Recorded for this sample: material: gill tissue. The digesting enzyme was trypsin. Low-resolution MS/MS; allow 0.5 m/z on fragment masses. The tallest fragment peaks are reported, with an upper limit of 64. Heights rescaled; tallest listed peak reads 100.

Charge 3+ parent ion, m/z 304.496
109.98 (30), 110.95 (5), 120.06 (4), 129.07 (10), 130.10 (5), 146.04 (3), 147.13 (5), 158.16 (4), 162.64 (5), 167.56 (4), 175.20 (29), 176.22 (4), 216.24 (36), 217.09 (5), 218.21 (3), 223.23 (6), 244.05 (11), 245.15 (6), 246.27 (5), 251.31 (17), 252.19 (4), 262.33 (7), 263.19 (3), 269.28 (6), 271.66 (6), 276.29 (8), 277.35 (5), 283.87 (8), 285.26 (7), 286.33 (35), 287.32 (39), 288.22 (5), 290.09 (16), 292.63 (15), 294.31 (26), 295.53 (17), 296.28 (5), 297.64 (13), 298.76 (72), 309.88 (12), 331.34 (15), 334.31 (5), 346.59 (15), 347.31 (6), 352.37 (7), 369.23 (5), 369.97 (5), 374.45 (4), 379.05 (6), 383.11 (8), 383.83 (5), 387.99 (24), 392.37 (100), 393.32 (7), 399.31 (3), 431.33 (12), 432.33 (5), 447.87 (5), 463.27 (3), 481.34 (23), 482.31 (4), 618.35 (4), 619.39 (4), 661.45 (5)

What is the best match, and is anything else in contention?
HLTEHFK - 0.99

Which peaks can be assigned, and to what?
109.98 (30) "imm(H)", 110.95 (5) "?", 120.06 (4) "?", 129.07 (10) "?", 130.10 (5) "?", 146.04 (3) "?", 147.13 (5) "y1", 158.16 (4) "?", 162.64 (5) "?", 167.56 (4) "?", 175.20 (29) "?", 176.22 (4) "?", 216.24 (36) "y3²⁺", 217.09 (5) "?", 218.21 (3) "?", 223.23 (6) "a2", 244.05 (11) "?", 245.15 (6) "?", 246.27 (5) "?", 251.31 (17) "b2", 252.19 (4) "?", 262.33 (7) "?", 263.19 (3) "?", 269.28 (6) "?", 271.66 (6) "?", 276.29 (8) "y2-H2O", 277.35 (5) "?", 283.87 (8) "?", 285.26 (7) "?", 286.33 (35) "?", 287.32 (39) "?", 288.22 (5) "?", 290.09 (16) "?", 292.63 (15) "?", 294.31 (26) "y2", 295.53 (17) "?", 296.28 (5) "?", 297.64 (13) "?", 298.76 (72) "parent-H2O³⁺", 309.88 (12) "b5²⁺", 331.34 (15) "y5²⁺", 334.31 (5) "b3-H2O", 346.59 (15) "?", 347.31 (6) "?", 352.37 (7) "b3", 369.23 (5) "?", 369.97 (5) "?", 374.45 (4) "?", 379.05 (6) "?", 383.11 (8) "?", 383.83 (5) "?", 387.99 (24) "y6²⁺", 392.37 (100) "?", 393.32 (7) "?", 399.31 (3) "?", 431.33 (12) "y3", 432.33 (5) "y3 isotope", 447.87 (5) "?", 463.27 (3) "?", 481.34 (23) "b4", 482.31 (4) "b4 isotope", 618.35 (4) "b5", 619.39 (4) "?", 661.45 (5) "y5"

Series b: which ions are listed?
b2, b3, b4 and b5.

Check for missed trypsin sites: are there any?
None present.